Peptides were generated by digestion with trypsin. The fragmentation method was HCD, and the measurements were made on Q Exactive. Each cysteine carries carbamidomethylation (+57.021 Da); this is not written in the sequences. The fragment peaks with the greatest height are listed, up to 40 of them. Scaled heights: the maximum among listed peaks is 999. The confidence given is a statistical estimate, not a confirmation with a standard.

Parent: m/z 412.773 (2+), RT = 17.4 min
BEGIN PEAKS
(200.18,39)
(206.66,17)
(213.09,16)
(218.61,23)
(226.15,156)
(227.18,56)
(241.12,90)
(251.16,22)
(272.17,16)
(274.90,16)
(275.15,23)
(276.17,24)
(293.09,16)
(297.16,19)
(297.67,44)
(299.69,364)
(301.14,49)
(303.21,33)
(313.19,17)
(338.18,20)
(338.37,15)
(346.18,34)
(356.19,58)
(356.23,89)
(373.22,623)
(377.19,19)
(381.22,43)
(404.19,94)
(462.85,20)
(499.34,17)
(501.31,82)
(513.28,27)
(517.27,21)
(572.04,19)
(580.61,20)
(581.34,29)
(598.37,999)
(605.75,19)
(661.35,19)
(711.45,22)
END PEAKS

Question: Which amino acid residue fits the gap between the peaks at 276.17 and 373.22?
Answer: A difference of 97.05 is observed; it matches proline (P), residue mass 97.05.

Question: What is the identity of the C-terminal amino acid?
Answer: Arginine [R].

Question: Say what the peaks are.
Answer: y2 at 276.17, y3 at 373.22, y4 at 501.31, y4^2 at 251.16, y5 at 598.37, y5^2 at 299.69, y6 at 711.45, y6^2 at 356.23, b2 at 227.18, y3-NH3 at 356.19, y5-NH3 at 581.34, int. PK at 226.15

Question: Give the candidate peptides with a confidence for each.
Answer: ILPKPTR
Match confidence: 99%

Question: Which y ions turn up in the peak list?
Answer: y2, y3, y4, y5 and y6.

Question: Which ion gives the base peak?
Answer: m/z 598.37, ion y5, the last 5 residues (PKPTR), charge 1+.

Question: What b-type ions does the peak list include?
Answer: b2.

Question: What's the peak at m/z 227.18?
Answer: The ion observed at m/z 227.18 is b2. It represents the first 2 residues (IL), charge 1+.